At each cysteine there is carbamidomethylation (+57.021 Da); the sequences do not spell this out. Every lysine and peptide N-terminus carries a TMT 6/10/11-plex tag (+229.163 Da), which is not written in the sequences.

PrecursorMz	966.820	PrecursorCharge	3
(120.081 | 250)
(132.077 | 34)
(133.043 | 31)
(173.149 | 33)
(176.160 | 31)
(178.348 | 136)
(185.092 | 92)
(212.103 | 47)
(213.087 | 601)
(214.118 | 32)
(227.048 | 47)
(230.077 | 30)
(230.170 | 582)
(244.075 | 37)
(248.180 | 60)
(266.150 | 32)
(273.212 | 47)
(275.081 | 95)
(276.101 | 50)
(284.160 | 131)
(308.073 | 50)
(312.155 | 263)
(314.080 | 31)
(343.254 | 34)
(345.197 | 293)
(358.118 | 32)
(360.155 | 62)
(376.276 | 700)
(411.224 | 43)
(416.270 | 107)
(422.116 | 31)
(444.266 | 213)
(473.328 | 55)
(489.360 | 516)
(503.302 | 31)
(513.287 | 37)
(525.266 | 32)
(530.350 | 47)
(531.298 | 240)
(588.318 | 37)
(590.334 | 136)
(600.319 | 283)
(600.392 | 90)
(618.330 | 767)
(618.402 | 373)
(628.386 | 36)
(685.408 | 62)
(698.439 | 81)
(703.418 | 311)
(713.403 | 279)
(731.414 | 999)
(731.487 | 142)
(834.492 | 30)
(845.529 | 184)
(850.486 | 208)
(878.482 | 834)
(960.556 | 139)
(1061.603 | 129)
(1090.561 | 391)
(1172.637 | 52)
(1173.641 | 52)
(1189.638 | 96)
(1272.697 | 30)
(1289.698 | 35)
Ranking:
1. DVSSLFPDVVNCM(+15.99)QTDNLELK | 0.99
Elemental formula: C119[13C]8H206N28[15N]2O42S2
Monoisotopic mass: 2897.4556 Da
Share of listed intensity explained: 90%
Bonds covered: 15 of 20
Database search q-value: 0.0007
Observed mass: 2897.438 Da
Marked peaks:
  120.081 imm F
  133.043 imm C(cam)
  185.092 int. PD-CO
  213.087 int. PD
  214.118 int. VN
  230.077 int. DN
  230.170 intact tag
  275.081 int. NC
  276.101 int. M(+15.99)Q
  308.073 int. CM(+15.99)
  312.155 int. PDV
  345.197 b1
  360.155 int. FPD
  376.276 y1
  411.224 int. PDVV
  416.270 a2
  422.116 int. NCM(+15.99)
  444.266 b2
  489.360 y2
  503.302 a3
  513.287 b3-H2O
  525.266 int. PDVVN
  531.298 b3
  590.334 a4
  600.319 b4-H2O
  600.392 y3-H2O
  618.330 b4
  618.402 y3
  703.418 a5
  713.403 b5-H2O
  731.414 b5
  731.487 y4
  845.529 y5
  850.486 a6
  878.482 b6
  960.556 y6
  1061.603 y7
  1090.561 b8
  1172.637 y8-NH3
  1173.641 y8-NH3 13C
  1189.638 b9
  1272.697 y9-CH4SO

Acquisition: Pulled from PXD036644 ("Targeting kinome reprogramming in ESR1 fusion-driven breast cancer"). The study covers Homo sapiens and Mus musculus. Sample details: material: patient-derived xenograft tumor; clinical group: ER-positive breast cancer; fraction: 05. Proteins were digested with trypsin. Spectra were recorded on LTQ Orbitrap using HCD fragmentation.